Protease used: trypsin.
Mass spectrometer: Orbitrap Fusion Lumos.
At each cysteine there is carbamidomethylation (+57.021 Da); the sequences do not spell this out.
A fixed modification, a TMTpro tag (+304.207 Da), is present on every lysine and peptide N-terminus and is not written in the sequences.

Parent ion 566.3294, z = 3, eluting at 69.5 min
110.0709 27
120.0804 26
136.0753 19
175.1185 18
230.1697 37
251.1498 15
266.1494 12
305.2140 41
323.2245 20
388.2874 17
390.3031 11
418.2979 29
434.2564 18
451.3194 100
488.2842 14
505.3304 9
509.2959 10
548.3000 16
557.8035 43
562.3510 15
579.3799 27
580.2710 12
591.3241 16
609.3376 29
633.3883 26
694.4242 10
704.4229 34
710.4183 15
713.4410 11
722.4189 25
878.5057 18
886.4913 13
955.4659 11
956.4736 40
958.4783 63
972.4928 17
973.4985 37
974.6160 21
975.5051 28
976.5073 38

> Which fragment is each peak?
mz,ion
451.32,y_1 +K
418.30,b_1 +L
505.33,b_2 +S
633.39,b_3 +Q
704.42,b_4 +A
562.35,y_2-H2O
390.30,a_1
305.21,cleaved tag

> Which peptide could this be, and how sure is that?
LSQAIAGGDEK
Match confidence: 99%

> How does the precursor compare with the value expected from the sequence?
The theoretical m/z is 566.3290, which gives an error of +0.7 ppm.

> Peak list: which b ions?
b1, b2, b3 and b4.

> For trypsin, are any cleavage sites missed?
Count: 0.

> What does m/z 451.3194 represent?
m/z 451.3194 corresponds to y_1, i.e. the last residue (K), charge 1+.